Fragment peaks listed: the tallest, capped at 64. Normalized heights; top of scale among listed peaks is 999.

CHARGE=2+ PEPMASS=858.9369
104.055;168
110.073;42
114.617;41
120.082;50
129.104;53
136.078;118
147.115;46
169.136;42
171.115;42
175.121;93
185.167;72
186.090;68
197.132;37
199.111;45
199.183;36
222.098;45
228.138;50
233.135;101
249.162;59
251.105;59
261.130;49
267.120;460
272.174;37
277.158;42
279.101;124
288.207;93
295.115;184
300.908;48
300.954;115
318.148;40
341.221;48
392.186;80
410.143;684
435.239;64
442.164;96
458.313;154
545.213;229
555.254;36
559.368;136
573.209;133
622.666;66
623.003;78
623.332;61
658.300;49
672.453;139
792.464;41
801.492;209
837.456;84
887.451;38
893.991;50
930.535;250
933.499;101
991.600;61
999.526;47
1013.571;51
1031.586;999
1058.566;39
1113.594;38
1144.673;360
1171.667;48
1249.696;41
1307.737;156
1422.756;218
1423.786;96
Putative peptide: MYDYITEELTGILR
ID confidence: 0.90
Modified residues: none
Molecular formula: C77H121N17O25S
Precursor error: +8.9 ppm
Intensity explained: 72%
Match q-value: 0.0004
Species: Carnobacterium maltaromaticum
Peak labels: Imm-M = 104.055 | Imm-Y = 136.078 | GI internal = 171.115 | y1 = 175.121 | YI-CO internal = 249.162 | YD-CO internal = 251.105 | a2 = 267.120 | YI internal = 277.158 | YD internal = 279.101 | y2 = 288.207 | b2 = 295.115 | DYI internal = 392.186 | b3 = 410.143 | YDY internal = 442.164 | y4 = 458.313 | a4 = 545.213 | YDYI internal = 555.254 | y5 = 559.368 | b4 = 573.209 | y6 = 672.453 | y7 = 801.492 | y8 = 930.535 | y9-H2O = 1013.571 | y9 = 1031.586 | y10 = 1144.673 | y11 = 1307.737 | y12 = 1422.756

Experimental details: Conditions of this sample: material: bacterial cells; medium: meat simulation medium; time: exponential growth phase. The protein sample was treated with trypsin for digestion. The peptide ions were fragmented by HCD; the mass spectrometer was Q Exactive HF-X.